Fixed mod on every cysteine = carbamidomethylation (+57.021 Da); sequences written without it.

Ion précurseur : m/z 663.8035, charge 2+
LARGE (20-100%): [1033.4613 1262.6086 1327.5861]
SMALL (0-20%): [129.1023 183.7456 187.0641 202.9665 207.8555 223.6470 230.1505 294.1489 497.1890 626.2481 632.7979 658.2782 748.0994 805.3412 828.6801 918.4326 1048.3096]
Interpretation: DRQEEFIDM(ox)K
Certainty: highly likely
Modifications: oxidation on M9; Elemental formula: C55H87N15O21S; Calculated mass: 1325.5922 Da; Matched intensity: 34%; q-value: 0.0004; Taxon: Trichoplusia ni
Peak identities: b8 1033.4613, y2-CH4SO 230.1505, b6 805.3412, b7 918.4326, b5 658.2782, y2 294.1489, y1-H2O 129.1023

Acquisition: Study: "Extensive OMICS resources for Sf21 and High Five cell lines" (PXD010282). Species listed for the study: Spodoptera frugiperda and Trichoplusia ni. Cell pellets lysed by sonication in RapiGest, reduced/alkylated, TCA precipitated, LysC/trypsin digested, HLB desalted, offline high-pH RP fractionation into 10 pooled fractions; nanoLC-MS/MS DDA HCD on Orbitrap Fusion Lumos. Experimental condition: strain: High Five; material: cells; extract: tryptic peptides, high pH reversed-phase prefractionated; method: MaxQuant Andromeda peak list, HCD FTMS. Peptides were produced with trypsin as the protease. Fragments with a clear isotope pattern were recalculated as singly charged ions.